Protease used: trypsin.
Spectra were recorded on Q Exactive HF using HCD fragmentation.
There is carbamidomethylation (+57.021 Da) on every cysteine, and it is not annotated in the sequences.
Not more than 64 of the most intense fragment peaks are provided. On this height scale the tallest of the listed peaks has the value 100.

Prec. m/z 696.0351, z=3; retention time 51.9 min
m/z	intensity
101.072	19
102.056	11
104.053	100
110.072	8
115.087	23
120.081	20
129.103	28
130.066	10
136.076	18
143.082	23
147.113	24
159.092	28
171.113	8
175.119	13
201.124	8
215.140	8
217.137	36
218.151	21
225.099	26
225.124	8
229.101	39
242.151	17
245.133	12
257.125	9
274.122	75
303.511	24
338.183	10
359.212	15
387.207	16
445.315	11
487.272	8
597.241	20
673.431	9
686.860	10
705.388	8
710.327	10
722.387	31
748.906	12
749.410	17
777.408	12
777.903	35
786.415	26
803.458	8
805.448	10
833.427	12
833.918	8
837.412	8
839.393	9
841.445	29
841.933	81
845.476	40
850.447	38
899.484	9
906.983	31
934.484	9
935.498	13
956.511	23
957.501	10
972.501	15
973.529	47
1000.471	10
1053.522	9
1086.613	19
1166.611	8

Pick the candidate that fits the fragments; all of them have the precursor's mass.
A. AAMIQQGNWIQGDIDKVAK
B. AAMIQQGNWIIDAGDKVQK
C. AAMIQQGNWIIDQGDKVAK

It's A: AAMIQQGNWIQGDIDKVAK. How many b and y ions does each candidate match? 17 for A, 13 for B and 15 for C.

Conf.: 0.99
Ions assigned: 101.072: Imm-Q, 104.053: Imm-M, 115.087: a2, 129.103: y1-H2O, 143.082: b2, 147.113: y1, 159.092: Imm-W, 171.113: internal VA, 201.124: y2-NH3, 217.137: internal MI-CO, 218.151: y2, 242.151: internal IQ, 245.133: internal MI, 257.125: internal QQ, 274.122: b3, 359.212: a4, 387.207: b4, 445.315: y4, 487.272: y9^2, 673.431: y6, 722.387: y13^2, 777.408: y14-H2O^2, 777.903: y14-NH3^2, 786.415: y14^2, 841.445: y15-H2O^2, 841.933: y15-NH3^2, 845.476: y8, 850.447: y15^2, 906.983: y16^2, 956.511: y9-NH3, 972.501: y17^2, 973.529: y9, 1000.471: b9, 1086.613: y10